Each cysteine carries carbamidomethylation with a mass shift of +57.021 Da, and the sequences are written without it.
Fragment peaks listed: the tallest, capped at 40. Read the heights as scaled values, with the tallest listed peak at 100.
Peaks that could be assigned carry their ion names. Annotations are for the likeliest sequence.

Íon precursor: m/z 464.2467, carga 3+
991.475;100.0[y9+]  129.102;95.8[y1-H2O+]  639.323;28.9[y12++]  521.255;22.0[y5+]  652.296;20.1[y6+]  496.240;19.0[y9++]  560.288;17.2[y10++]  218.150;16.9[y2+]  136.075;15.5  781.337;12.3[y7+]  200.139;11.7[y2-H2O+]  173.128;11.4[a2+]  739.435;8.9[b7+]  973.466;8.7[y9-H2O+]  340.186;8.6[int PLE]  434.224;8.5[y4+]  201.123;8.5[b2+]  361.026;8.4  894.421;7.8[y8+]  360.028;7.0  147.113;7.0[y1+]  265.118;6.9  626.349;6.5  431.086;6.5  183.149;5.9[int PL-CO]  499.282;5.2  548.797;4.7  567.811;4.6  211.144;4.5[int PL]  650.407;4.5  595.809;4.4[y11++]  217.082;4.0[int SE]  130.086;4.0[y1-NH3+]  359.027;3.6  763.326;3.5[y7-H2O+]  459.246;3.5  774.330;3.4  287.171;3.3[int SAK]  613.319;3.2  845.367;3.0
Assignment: ISAKPLEMSSEAK (very high)
Chemical formula: C59H103N15O21S
Calculated monoisotopic mass: 1389.7174 Da
Precursor mass error: +0.6 ppm
Share of listed intensity explained: 84%
From protein: StAR-related lipid transfer protein 7, mitochondrial (STARD7, Q9NQZ5)
Protein positions: 336-348
Species: Homo sapiens
Order taken from the database: S10-E11

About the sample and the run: The sample was taken from Homo sapiens. Fragmentation = HCD.